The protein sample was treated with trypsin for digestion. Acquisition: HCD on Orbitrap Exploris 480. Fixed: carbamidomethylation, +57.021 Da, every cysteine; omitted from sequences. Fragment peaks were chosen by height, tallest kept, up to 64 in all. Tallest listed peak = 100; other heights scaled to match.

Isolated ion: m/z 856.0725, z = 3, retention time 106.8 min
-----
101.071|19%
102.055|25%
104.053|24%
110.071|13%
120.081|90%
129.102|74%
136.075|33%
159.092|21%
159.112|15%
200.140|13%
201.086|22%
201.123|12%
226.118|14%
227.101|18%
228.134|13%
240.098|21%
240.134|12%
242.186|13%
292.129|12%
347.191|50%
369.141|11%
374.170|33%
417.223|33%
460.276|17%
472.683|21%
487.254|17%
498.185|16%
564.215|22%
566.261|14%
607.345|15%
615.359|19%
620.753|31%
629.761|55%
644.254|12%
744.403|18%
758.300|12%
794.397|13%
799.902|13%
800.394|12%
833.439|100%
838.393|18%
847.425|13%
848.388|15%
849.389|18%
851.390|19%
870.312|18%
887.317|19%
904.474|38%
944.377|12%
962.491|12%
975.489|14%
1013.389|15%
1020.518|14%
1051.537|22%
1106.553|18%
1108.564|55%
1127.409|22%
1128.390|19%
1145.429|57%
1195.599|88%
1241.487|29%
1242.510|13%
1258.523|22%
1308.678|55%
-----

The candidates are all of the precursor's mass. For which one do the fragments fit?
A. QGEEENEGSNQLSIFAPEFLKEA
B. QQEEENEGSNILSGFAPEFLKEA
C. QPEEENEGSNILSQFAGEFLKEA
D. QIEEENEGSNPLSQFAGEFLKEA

Select B (QQEEENEGSNILSGFAPEFLKEA). Match counts for b and y ions: 7 for A, 14 for B, 4 for C and 3 for D.

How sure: 99%
Peak identities: 347.191 y3; 460.276 y4; 607.345 y5; 833.439 y7; 417.223 y7^2; 904.474 y8; 1051.537 y9; 1108.564 y10; 1195.599 y11; 1308.678 y12; 644.254 b5; 758.300 b6; 1145.429 b10; 1258.523 b11; 201.086 y2-H2O; 240.098 b2-NH3; 369.141 b3-NH3; 498.185 b4-NH3; 870.312 b7-NH3; 1013.389 b9-H2O; 1127.409 b10-H2O; 1128.390 b10-NH3; 1241.487 b11-NH3; 101.071 a1; 200.140 NI-CO internal; 201.123 LS internal; 227.101 PE internal; 228.134 NI internal; 242.186 LK internal; 292.129 SGF internal; 374.170 PEF internal; 487.254 PEFL internal; 102.055 imm E; 120.081 imm F